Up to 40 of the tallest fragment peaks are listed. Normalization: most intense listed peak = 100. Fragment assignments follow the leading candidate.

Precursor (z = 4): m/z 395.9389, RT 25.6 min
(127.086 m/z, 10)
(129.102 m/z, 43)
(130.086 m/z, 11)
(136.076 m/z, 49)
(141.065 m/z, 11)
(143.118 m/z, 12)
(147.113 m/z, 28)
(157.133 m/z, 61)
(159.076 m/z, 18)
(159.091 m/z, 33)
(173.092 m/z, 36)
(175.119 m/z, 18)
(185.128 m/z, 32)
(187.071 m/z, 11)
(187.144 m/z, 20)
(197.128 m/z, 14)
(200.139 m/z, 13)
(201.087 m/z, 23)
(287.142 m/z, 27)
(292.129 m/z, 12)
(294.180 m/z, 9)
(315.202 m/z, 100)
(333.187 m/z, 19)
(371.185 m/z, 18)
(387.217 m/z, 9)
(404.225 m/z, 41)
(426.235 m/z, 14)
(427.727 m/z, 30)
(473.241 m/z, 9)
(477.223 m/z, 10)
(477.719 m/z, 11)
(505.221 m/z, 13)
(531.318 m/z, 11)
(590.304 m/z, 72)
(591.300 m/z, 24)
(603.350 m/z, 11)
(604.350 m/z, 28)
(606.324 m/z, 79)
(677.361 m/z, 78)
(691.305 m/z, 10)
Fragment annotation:
147.11  y1
294.18  y2
387.22  y6²⁺
473.24  y8²⁺
129.10  y1-H2O
130.09  y1-NH3
136.08  imm. Y
Assignment: NDDYKGDDKVHFK (probable)
Modified residues: none
Formula: C69H101N19O24
Calculated mass: 1579.7267 Da
Precursor error: -0.1 ppm
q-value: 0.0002
Taxon: Amycolatopsis mediterranei
Precursor neutral mass: 1579.726 Da
Order not shown by the fragments: N1-K5, G6-D7, D8-H11

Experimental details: The origin of the sample is Amycolatopsis mediterranei S699. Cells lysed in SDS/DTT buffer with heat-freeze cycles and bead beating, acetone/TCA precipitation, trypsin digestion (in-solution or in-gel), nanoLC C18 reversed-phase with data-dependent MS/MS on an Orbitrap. Sample details: material: cells. Digestion enzyme: trypsin. What were the spectra measured on? Q Exactive.